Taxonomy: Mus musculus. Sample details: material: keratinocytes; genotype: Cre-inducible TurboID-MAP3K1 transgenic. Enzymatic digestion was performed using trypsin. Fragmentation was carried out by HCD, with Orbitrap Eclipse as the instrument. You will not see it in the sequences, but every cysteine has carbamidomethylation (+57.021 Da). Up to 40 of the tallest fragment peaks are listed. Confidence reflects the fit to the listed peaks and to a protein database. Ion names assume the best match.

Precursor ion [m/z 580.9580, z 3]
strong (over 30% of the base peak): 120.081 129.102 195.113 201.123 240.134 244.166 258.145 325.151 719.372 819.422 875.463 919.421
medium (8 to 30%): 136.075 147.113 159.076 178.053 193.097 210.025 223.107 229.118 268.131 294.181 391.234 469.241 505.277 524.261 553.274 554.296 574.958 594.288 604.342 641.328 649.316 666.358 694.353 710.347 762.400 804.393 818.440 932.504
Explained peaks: 147.113 y1 +K, 294.181 y2 +F, 554.296 y4 +PY, 641.328 y5 +S, 804.393 y6 +Y, 919.421 y7 +D, 524.261 y8^2 +K, 694.353 b6, 469.241 b8^2 +KD, 594.288 b10^2 +YS, 129.102 y1-H2O, 666.358 a6, 574.958 p-H2O^3, 120.081 imm. F, 136.075 imm. Y
Candidates:
1. (-17.03)-QRPSEIKDYSPYFK (99%)
Monoisotopic mass: 1739.8519 Da
Mass error: +0.2 ppm
Matched intensity: 32%
Bonds covered: 7 of 13
From protein: Keratin, type I cytoskeletal 16 (KRT16, P08779)
Location: 156-169
Organism: Homo sapiens
Neutral mass: 1739.852 Da
Order not shown by the fragments: Q1-I6, P11-Y12